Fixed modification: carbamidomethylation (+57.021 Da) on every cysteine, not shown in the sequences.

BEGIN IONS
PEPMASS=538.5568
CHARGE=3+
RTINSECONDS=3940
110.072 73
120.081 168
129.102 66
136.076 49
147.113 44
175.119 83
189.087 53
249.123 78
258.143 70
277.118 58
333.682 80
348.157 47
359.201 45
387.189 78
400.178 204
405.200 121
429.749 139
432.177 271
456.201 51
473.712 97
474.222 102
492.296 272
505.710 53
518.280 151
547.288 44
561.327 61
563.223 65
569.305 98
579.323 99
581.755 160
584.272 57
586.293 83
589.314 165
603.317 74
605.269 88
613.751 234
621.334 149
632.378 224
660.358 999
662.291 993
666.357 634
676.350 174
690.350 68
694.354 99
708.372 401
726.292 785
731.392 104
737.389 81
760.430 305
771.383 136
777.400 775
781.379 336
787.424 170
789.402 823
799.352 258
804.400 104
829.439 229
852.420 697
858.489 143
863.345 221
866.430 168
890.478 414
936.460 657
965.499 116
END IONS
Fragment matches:
110.072 → imm H
120.081 → imm F
175.119 → y1
359.201 → y3-CH4SO
400.178 → y7-CH4SO²⁺
432.177 → y7²⁺
473.712 → y8-CH4SO²⁺
505.710 → y8²⁺
563.223 → y9²⁺
605.269 → y5-CH4SO
613.751 → y10²⁺
662.291 → y6-CH4SO
726.292 → y6
799.352 → y7-CH4SO
863.345 → y7
Call: NCLTDFHGMDM(+15.99)TR (0.55); or NCLTDFHGM(+15.99)DMTR (0.35)
Positional isomers that this scan does not fully resolve.
Protein match: Small ribosomal subunit protein eS1 (BN1205_022930, B9PGG2)
Residues: 95-107
Organism: Toxoplasma gondii

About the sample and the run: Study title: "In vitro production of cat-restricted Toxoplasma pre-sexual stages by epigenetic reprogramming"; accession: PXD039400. Organisms in this study: Homo sapiens and Toxoplasma gondii RH. The sample: strain: RH AP2XII-1 mAID / AP2XI-2 mAID; material: infected human foreskin fibroblast cells; genotype: AP2XII-1 and AP2XI-2 conditional double knockdown (auxin-inducible degron); treatment: indole-3-acetic acid (AP2 depletion); time: 48 h; medium: DMEM with 10% fetal bovine serum. The enzyme used for digestion was trypsin. The instrument was Q Exactive HF.